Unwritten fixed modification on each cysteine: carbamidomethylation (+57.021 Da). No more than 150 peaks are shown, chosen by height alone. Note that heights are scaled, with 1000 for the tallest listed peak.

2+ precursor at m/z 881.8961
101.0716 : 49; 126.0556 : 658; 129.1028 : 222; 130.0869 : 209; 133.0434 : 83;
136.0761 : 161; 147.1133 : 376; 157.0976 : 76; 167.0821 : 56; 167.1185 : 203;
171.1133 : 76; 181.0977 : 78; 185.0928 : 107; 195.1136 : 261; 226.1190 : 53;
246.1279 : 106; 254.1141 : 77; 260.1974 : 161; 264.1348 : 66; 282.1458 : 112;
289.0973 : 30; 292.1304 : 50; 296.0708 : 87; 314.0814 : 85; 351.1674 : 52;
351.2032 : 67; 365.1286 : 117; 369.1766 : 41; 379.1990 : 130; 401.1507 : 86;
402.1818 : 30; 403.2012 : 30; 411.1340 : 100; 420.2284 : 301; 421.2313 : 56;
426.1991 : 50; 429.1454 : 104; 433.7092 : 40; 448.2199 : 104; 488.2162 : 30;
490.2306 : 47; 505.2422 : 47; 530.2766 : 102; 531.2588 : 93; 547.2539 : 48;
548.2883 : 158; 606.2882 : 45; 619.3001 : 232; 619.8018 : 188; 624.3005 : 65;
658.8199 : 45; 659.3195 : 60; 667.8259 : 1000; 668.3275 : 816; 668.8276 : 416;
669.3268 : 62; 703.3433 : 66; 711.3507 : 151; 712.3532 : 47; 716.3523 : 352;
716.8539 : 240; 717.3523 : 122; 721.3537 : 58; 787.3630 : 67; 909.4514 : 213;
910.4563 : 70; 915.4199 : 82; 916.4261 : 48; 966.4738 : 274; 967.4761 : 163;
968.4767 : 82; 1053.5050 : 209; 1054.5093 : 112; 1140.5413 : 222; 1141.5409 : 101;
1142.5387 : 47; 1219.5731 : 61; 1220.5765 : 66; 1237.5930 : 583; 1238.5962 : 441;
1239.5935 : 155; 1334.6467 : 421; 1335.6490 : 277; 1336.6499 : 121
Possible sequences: unassigned

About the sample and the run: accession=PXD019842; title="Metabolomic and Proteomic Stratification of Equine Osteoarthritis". Species sampled: Equus caballus. Recorded for this sample: material: synovial fluid; extract: native (no depletion). Digestion: trypsin. Recorded on Q Exactive.